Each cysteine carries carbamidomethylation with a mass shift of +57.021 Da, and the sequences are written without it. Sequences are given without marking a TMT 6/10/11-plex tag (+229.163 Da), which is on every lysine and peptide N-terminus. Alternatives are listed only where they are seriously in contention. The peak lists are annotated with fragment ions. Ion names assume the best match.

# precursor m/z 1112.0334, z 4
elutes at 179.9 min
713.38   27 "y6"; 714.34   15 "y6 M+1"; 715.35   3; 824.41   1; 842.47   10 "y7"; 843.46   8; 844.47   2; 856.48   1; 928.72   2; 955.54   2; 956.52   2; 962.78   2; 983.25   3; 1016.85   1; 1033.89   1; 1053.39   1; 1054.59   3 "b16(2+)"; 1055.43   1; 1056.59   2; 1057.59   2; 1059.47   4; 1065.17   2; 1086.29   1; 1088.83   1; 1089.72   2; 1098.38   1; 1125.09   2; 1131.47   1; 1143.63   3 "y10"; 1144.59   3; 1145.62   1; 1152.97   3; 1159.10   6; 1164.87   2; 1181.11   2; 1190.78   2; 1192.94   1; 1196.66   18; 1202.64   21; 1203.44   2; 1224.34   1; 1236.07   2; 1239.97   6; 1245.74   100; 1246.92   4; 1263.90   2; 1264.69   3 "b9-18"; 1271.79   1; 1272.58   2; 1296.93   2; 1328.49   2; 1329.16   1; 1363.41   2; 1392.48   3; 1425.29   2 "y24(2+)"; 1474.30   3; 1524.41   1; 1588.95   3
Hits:
1. ETM(+15.99)NPHDIVQDAIHNFSPAYQQYTQQSTLEPGPTWR 0.90
Elemental formula: C193[13C]4H291N52[15N]O63S | Theoretical neutral mass: 4444.1022 Da | Protein: Transmembrane protein 184B (TMEM184B, Q9Y519) | Species: Homo sapiens | Observed mass: 4444.104 Da | Order not shown by the fragments: E1-A12, I13-F16, S17-Q26, S27-L29, P31-R36

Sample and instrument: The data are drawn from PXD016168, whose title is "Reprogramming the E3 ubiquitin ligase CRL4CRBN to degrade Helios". The biological source of the sample is Homo sapiens. Sample details: run type: fraction series; strain: Jurkat; material: cells; health: T-cell acute lymphoblastic leukemia cell line; time: 4 hours; tmt channels: vehicle (DMSO) x3, ALV1 1 µM, ALV2 1 µM; fraction: 7. The enzyme used for digestion was trypsin. Spectra were recorded on Orbitrap Fusion Lumos using CID fragmentation. MS2 resolution: low (0.5 m/z tolerance).